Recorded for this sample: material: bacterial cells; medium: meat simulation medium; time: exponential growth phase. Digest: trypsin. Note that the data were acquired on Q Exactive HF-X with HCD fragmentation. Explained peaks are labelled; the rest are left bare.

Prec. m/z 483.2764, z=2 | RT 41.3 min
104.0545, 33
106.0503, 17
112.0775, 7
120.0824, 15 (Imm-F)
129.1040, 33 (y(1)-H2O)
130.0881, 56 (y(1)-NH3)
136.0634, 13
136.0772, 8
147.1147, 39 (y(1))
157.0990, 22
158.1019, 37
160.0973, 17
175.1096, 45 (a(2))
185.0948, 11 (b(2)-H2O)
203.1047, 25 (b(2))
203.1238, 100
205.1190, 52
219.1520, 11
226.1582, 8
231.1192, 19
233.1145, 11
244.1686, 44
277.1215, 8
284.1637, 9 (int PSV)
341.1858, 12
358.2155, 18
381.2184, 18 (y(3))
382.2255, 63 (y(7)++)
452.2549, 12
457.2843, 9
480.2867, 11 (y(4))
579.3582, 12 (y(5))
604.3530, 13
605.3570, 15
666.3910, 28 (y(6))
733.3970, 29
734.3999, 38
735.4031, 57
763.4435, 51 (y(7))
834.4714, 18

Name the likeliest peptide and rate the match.
TTPSVVSFK [99%]

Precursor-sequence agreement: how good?
The m/z should be 483.2687 in theory, so the error is +15.8 ppm.

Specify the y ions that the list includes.
y1, y3, y4, y5, y6 and y7.